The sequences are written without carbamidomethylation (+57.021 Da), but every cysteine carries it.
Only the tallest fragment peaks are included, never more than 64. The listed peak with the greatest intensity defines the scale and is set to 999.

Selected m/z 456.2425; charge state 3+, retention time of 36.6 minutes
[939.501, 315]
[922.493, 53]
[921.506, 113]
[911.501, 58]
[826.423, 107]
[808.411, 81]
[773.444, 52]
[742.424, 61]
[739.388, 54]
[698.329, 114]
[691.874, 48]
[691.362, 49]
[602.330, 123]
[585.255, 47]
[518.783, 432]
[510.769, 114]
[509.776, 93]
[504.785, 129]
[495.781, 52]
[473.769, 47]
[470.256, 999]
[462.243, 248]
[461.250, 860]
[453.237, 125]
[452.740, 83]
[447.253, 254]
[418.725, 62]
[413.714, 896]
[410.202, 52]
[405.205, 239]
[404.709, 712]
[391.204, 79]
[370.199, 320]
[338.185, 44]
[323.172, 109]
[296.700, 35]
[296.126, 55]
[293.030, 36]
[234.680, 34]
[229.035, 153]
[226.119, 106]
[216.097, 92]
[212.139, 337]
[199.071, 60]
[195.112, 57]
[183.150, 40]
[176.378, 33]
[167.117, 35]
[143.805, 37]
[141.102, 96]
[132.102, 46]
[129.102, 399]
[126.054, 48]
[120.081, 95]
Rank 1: KICSLHSLPPQS
Reliability: 90%
Molecular formula: C59H99N17O18S | Precursor error: -1.3 ppm | Matched intensity: 63% | Bonds covered: 5 of 11 | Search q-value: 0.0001 | Protein: ATP synthase F(0) complex subunit 8 (MT-ATP8, P03928) | Location: 57-68 | Residues the ladder does not order: K1-L5, P10-S12
Ion assignments: {"470.26": "b8 2+", "413.71": "b7 2+", "461.25": "b8-H2O 2+", "404.71": "b7-H2O 2+", "518.78": "b9 2+", "370.20": "b6 2+", "939.50": "b8", "405.21": "b7-NH3 2+", "602.33": "b5", "323.17": "int(PPQ)", "826.42": "b7", "226.12": "int(PQ)", "509.78": "b9-H2O 2+", "216.10": "y2-H2O", "808.41": "b7-H2O", "195.11": "int(PP)", "739.39": "b6", "410.20": "y4-H2O", "167.12": "int(PP-CO)"}

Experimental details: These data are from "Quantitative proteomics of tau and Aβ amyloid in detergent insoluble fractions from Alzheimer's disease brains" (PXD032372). organism=Homo sapiens. Experimental condition: material: frontal cortex; clinical group: Alzheimer's disease. Peptides were generated by digestion with Lys-N. The spectra come from Orbitrap Eclipse, and fragmentation was by HCD.